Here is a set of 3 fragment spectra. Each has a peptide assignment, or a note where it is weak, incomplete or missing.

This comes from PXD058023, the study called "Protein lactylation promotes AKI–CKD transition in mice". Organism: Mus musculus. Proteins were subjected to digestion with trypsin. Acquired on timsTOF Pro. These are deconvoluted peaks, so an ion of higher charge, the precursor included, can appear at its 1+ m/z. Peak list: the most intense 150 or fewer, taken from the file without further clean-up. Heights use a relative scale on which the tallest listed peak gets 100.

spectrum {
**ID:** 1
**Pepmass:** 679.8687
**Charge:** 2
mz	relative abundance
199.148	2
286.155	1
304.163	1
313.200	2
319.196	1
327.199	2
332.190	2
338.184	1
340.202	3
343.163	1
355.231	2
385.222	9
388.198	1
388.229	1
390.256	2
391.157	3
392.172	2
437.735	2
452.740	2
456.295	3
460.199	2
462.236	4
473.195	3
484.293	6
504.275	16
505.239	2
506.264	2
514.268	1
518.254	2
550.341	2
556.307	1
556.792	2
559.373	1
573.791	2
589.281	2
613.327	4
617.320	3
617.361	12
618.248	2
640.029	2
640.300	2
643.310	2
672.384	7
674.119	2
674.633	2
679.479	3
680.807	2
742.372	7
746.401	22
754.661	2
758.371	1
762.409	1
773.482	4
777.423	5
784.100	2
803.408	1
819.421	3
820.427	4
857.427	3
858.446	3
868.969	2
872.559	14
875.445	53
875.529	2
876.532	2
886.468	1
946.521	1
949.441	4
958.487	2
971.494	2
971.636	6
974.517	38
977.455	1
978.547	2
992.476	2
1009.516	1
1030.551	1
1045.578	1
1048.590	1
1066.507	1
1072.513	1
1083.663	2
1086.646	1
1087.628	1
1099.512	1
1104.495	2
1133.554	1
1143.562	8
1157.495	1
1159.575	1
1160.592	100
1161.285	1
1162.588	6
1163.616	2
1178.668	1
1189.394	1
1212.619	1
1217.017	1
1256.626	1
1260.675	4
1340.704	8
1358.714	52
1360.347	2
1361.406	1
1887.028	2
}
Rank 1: VVWVEEIDK[hydroxyisobutyryl]R
Confidence: tentative
Other contenders: VVWVEELDK[hydroxyisobutyryl]R (tentative)
The sequence fits with Ile and with Leu.
Neutral mass: 1357.723 Da
Fragment matches (best match):
- 286.155: VW internal
- 385.222: b(3)+
- 456.295: a(4)+
- 484.293: b(4)+
- 504.275: y(3)+
- 514.268: VWVE internal
- 613.327: b(5)+
- 617.361: y(4)+
- 742.372: b(6)+
- 746.401: y(5)+
- 857.427: y(6)-H2O+
- 875.445: y(6)+
- 974.517: y(7)+
- 1143.562: y(8)-NH3+
- 1160.592: y(8)+

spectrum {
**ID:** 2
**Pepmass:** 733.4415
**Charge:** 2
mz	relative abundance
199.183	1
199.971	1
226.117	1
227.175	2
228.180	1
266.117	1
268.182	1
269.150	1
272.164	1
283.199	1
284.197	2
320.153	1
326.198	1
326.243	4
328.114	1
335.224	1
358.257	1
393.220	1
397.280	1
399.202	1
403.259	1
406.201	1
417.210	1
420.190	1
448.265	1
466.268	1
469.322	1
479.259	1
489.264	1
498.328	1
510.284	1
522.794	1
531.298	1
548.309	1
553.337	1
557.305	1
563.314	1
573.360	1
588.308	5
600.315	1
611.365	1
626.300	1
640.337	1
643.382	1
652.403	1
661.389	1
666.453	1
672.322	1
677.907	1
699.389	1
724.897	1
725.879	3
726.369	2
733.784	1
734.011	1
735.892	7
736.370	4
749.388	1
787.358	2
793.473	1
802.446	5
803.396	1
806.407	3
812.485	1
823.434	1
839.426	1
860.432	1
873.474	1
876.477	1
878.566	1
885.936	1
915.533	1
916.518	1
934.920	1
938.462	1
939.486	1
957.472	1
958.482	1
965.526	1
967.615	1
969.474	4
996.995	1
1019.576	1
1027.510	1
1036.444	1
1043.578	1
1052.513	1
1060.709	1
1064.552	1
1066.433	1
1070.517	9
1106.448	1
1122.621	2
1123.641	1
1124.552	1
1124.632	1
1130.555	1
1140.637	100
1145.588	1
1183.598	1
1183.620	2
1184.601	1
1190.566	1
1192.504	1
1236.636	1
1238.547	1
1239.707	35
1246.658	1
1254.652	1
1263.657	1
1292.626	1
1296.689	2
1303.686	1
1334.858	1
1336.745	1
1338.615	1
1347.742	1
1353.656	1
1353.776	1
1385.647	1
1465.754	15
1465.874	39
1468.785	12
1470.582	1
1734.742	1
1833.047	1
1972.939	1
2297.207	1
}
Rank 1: IIVPQLK[hydroxyisobutyryl]GEVQR
Confidence: tentative
Neutral mass: 1464.868 Da
Fragment matches:
- 199.183: a(2)+
- 226.117: PQ internal
- 227.175: b(2)+
- 228.180: b(2)+ isotope
- 326.243: b(3)+
- 531.298: y(4)+
- 553.337: PQLK[hydroxyisobutyryl] internal
- 573.360: b(10)-H2O++
- 588.308: y(5)+
- 802.446: y(6)+
- 878.566: b(7)+
- 915.533: y(7)+
- 1043.578: y(8)+
- 1122.621: y(9)-H2O+
- 1140.637: y(9)+
- 1239.707: y(10)+
- 1465.874: precursor+

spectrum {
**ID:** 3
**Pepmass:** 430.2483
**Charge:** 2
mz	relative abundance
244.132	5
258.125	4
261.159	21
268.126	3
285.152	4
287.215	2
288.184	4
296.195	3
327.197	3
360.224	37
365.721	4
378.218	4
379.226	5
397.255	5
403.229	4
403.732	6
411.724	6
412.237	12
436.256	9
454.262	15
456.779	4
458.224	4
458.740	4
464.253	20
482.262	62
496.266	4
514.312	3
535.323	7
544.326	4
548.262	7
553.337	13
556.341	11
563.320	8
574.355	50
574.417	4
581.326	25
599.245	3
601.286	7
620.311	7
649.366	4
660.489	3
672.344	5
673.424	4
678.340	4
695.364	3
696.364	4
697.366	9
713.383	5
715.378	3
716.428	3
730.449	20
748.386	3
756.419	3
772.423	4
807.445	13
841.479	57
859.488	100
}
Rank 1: EGVK[hydroxyisobutyryl]VNK
Confidence: fairly confident
Modified residues: hydroxyisobutyrylation on K4; Explained intensity: 53%; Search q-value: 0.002; From protein: Succinate--CoA ligase [GDP-forming] subunit beta, mitochondrial (Suclg2, Q9Z2I8); Neutral mass: 858.482 Da
Fragment matches:
- 244.132: y(2)-NH3+
- 261.159: y(2)+
- 268.126: b(3)-H2O+
- 360.224: y(3)+
- 482.262: b(4)-H2O+
- 556.341: y(4)-H2O+
- 574.355: y(4)+
- 581.326: b(5)-H2O+
- 673.424: y(5)+
- 713.383: b(6)+
- 730.449: y(6)+
- 859.488: precursor+